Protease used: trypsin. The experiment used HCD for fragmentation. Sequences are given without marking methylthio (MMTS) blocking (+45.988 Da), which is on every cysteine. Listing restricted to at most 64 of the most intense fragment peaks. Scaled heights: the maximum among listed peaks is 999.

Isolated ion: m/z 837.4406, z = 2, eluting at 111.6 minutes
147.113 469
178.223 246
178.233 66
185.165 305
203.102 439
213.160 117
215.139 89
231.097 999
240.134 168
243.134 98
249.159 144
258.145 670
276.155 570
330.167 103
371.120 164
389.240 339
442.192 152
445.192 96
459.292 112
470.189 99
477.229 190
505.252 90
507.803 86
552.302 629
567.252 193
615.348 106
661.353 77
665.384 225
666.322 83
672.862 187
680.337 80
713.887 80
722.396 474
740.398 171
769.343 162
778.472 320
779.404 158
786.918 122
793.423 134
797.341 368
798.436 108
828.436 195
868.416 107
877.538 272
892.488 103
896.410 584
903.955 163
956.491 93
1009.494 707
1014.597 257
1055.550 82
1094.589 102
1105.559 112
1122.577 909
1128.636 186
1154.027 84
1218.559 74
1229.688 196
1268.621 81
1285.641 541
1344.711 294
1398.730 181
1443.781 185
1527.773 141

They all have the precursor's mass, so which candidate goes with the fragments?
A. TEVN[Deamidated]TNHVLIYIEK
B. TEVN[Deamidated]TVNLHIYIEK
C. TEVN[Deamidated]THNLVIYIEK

It is A, TEVN[Deamidated]TNHVLIYIEK.

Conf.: confident
Fragment matches: 147.113 -> y1+; 185.165 -> VL-CO internal; 203.102 -> a2+; 213.160 -> VL internal; 215.139 -> IE-CO internal; 231.097 -> b2+; 243.134 -> IE internal; 258.145 -> y2-H2O+; 276.155 -> y2+; 330.167 -> b3+; 389.240 -> y3+; 445.192 -> b4+; 505.252 -> b9++; 507.803 -> y8++; 552.302 -> y4+; 615.348 -> y10++; 665.384 -> y5+; 672.862 -> y11++; 713.887 -> y12-NH3++; 722.396 -> y12++; 769.343 -> a7+; 778.472 -> y6+; 786.918 -> y13++; 797.341 -> b7+; 828.436 -> prec-H2O++; 868.416 -> a8+; 877.538 -> y7+; 896.410 -> b8+; 1009.494 -> b9+; 1014.597 -> y8+; 1094.589 -> a10+; 1105.559 -> b10-NH3+; 1122.577 -> b10+; 1128.636 -> y9+; 1229.688 -> y10+; 1268.621 -> b11-NH3+; 1285.641 -> b11+; 1344.711 -> y11+; 1398.730 -> b12+; 1443.781 -> y12+; 1527.773 -> b13+